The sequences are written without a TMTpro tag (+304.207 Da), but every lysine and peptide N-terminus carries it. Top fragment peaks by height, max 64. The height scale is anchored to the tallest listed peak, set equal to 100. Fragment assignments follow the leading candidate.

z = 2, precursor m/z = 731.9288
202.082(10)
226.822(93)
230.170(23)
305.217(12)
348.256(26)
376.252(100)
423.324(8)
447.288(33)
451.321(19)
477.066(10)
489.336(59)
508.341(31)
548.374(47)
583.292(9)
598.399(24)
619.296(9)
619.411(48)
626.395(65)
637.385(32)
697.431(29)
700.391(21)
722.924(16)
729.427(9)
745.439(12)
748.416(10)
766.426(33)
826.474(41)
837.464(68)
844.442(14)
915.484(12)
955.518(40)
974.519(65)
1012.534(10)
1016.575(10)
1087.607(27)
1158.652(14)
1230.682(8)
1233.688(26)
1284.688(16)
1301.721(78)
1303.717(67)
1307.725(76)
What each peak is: 451.32 -> y1 +K; 508.34 -> y2 +G; 637.39 -> y3 +E; 766.43 -> y4 +E; 837.46 -> y5 +A; 974.52 -> y6 +H; 1087.61 -> y7 +I; 376.25 -> b1 +A; 489.34 -> b2 +I; 626.40 -> b3 +H; 697.43 -> b4 +A; 826.47 -> b5 +E; 955.52 -> b6 +E; 1012.53 -> b7 +G; 748.42 -> y4-H2O; 348.26 -> a1; 598.40 -> a3; 722.92 -> prec-H2O²⁺; 305.22 -> whole tag
First choice: AIHAEEGK
Probability correct: 0.50
Not ruled out: ALHAEEGK 0.50
The I/L forms fit the peaks equally well.
Neutral mass: 1461.843 Da

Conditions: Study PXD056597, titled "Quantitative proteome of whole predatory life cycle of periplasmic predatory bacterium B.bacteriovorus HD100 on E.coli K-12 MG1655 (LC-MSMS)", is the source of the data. organism=Bdellovibrio bacteriovorus HD100. Conditions of this sample: strain: HD100 and K-12 MG1655; material: cell pellet; genotype: wild type; medium: Ca/HEPES buffer. The protease here was trypsin. Tandem mass spectra were obtained on Orbitrap Fusion Lumos.